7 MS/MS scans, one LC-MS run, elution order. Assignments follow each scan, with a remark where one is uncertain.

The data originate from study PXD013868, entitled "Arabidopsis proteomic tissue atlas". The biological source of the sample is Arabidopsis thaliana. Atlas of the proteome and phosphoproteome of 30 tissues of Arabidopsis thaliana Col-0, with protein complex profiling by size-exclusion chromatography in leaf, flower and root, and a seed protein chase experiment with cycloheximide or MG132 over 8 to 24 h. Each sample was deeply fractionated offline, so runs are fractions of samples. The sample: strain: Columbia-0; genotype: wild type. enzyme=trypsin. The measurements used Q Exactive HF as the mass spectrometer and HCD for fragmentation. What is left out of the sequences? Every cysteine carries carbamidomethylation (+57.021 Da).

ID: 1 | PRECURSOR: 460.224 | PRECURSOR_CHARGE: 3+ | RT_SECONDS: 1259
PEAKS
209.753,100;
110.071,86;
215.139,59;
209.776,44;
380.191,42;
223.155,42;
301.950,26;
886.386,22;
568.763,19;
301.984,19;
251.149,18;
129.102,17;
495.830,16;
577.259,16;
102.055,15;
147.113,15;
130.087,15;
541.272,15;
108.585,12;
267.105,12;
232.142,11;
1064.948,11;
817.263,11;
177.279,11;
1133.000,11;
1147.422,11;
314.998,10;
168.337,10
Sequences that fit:
1. LEHISEEHQEK [0.95]
Calculated monoisotopic mass: 1377.6525 Da
Intensity explained: 44%
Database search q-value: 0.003
Source protein: tRNA (guanine(9)-N(1))-methyltransferase (AXX17_At5g46180, A0A178UF69)
Residues the ladder does not order: L1-E2, S5-E7, H8-E10
Marked peaks:
* 102.055 = E immonium
* 110.071 = H immonium
* 129.102 = y1-H2O
* 130.087 = y1-NH3
* 147.113 = y1
* 215.139 = a2
* 380.191 = b3
* 541.272 = y4
* 568.763 = y9²⁺
* 886.386 = y7

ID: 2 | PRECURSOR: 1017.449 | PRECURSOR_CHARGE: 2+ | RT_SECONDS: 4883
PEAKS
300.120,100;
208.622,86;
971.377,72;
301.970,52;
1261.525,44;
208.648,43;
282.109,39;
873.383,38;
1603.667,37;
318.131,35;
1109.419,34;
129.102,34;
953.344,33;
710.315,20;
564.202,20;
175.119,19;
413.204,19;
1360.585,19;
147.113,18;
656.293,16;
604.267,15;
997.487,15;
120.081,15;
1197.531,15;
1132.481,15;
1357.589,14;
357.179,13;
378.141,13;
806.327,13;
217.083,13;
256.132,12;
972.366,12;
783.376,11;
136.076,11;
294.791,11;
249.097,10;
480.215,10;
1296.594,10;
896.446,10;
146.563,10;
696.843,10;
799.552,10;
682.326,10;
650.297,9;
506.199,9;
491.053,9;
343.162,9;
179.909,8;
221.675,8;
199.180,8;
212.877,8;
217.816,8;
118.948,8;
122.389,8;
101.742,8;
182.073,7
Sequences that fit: unknown

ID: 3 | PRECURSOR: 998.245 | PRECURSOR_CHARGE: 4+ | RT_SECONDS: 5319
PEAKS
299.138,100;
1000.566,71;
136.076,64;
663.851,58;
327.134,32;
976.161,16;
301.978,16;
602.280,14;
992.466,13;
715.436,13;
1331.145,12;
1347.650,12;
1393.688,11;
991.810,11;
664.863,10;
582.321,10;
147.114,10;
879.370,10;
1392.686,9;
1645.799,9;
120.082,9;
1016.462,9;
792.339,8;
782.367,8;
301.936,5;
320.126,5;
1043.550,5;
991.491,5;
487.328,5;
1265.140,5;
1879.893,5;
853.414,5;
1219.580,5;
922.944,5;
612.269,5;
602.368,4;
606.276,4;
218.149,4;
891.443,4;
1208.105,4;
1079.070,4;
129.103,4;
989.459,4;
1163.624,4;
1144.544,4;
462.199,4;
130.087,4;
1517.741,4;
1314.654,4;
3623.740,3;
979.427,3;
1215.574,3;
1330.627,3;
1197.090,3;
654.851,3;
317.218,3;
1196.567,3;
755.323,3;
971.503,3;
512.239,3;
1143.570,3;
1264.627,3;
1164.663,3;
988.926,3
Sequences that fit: unidentified

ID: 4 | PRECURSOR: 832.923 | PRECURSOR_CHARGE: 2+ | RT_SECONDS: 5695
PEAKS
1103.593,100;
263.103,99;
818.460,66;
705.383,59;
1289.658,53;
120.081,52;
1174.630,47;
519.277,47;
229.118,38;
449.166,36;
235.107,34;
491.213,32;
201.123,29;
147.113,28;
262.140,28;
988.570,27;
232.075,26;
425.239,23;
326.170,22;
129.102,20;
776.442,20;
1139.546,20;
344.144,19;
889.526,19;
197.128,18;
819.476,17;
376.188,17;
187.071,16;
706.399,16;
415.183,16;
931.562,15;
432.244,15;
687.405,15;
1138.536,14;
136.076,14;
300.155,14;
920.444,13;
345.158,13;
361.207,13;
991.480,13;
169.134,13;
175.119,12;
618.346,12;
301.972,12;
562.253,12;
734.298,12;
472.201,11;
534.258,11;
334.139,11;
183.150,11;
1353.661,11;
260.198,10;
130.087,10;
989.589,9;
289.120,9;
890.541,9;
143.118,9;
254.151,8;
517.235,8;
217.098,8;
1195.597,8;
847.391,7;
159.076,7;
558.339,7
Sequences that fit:
1. FDKNGDGKISVDELK [0.20]
2. FDKNGDGIKSVDELK [0.05]
The peaks leave doubt about the order of one residue pair.
Marked peaks (first sequence):
* 120.081 = F immonium
* 129.102 = y1-H2O
* 130.087 = y1-NH3
* 147.113 = y1
* 235.107 = a2
* 260.198 = y2
* 263.103 = b2
* 344.144 = internal VDE
* 562.253 = b5
* 734.298 = b7
* 931.562 = y8
* 988.570 = y9
* 1103.593 = y10

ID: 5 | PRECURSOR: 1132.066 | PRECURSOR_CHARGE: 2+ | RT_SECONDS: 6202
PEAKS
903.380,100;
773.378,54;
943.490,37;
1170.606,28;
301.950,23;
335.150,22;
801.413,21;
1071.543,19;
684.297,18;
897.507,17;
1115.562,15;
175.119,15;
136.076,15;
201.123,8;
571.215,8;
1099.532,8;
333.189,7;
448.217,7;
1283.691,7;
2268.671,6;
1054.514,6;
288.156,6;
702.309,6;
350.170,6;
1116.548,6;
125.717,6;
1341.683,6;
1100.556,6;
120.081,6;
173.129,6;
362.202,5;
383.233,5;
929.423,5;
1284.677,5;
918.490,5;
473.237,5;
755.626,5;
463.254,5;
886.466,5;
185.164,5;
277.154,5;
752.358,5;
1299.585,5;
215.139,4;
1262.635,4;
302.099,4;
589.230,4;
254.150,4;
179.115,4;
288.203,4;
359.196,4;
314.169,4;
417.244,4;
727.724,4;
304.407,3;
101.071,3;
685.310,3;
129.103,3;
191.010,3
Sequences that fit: no confident match

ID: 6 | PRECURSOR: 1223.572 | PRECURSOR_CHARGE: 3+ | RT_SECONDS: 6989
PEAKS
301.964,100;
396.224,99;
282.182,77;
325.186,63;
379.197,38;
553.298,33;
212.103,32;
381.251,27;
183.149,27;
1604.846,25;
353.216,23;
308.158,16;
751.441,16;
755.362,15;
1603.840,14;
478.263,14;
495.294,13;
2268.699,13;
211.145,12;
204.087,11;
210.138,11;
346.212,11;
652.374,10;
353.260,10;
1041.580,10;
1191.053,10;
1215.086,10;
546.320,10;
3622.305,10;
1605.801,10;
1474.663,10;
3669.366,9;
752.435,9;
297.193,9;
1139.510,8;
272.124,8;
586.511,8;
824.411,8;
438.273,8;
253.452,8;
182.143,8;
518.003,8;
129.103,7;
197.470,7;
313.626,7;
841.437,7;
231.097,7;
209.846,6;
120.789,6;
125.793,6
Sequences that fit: unassigned

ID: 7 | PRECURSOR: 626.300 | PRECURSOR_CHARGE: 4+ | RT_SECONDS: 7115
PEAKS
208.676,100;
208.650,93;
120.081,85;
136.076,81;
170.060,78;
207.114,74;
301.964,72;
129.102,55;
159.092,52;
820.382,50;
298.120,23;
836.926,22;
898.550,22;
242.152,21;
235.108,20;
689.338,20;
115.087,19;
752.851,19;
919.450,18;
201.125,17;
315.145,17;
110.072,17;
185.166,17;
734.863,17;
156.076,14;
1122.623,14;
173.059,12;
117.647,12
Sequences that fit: no confident match